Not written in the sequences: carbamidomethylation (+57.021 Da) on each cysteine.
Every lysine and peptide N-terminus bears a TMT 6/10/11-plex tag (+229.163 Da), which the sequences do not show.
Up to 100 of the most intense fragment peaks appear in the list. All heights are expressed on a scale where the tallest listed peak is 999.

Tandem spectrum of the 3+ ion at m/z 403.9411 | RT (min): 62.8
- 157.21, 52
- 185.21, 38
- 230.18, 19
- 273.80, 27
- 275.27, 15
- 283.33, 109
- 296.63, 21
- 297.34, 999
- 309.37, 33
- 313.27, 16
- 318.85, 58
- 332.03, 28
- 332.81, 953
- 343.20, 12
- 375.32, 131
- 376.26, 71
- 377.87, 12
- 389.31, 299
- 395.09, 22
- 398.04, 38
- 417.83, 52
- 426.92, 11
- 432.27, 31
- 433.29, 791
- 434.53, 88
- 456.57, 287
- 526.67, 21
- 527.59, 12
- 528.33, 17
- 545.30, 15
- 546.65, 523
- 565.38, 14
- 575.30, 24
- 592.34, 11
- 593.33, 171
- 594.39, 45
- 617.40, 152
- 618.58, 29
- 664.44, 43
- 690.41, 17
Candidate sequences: {"ILHALGK": 0.50, "ILHAIGK": 0.50}
Leucine and isoleucine cannot be told apart here.
Measured neutral mass: 1208.801 Da
Peak assignments (best match):
297.34  b3++
332.81  b4++
433.29  y2
389.31  b5++
593.33  b3
617.40  y4
417.83  b6++
594.39  b3 isotope
664.44  b4
309.37  y4++
618.58  y4 isotope
273.80  y3++
575.30  b3-H2O

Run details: Organisms in this study: Homo sapiens and Mus musculus. Recorded for this sample: material: hippocampus; tmt channels: Ubqln2 knockout and wild type littermates mixed; method: TMT10-plex SPS-MS3, Orbitrap Fusion; fraction: 2. The proteins underwent trypsin digestion. Fragmented using CID. The fragment scans are low resolution (about ±0.5 m/z).